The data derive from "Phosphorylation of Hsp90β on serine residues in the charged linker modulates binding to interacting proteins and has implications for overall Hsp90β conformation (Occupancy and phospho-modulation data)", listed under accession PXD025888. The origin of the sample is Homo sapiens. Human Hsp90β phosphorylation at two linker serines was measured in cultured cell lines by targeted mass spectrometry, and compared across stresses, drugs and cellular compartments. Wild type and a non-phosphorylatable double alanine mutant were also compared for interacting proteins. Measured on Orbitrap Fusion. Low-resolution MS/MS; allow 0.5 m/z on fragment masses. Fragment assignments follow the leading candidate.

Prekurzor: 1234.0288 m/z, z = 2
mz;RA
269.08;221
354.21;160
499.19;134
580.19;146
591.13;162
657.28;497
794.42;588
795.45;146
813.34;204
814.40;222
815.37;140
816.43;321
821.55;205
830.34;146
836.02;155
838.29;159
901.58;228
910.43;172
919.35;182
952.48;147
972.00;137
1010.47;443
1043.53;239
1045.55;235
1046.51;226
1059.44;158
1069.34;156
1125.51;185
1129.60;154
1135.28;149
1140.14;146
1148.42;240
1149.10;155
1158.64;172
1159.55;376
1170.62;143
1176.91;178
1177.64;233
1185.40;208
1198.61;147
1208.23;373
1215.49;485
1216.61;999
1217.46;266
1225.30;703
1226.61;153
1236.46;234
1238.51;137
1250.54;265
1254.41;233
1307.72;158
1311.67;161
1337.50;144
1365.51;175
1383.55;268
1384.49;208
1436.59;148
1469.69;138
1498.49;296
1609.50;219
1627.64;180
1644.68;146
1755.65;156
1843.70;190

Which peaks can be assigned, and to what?
499.19 is y4, 657.28 is y6 +GT, 794.42 is y7 +H, 1010.47 is y9 +SE, 1125.51 is y10 +D, 1254.41 is y11 +E, 1383.55 is y12 +E, 1498.49 is y13 +D, 1627.64 is y14 +E, 814.40 is y14^2+, 1755.65 is y15 +Q, 1043.53 is y18^2+ +NES, 1148.42 is y20^2+ +PL, 1176.91 is y21^2+ +G, 269.08 is b3 +NGP, 1236.46 is y11-H2O, 1365.51 is y12-H2O, 952.48 is b9-NH3, 354.21 is a4, 1225.30 is prec-H2O^2+, 795.45 is y7 isotope, 1384.49 is y12 isotope

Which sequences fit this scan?
NGPLNESQEDEEDSEHGTSLNR[+10.0083] 99%

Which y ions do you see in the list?
y4, y6, y7, y9, y10, y11, y12, y13, y14, y15, y18, y20 and y21.

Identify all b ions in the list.
b3.

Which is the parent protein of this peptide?
Serine/threonine-protein kinase TAO3 (TAOK3, Q9H2K8), residues 318 to 339.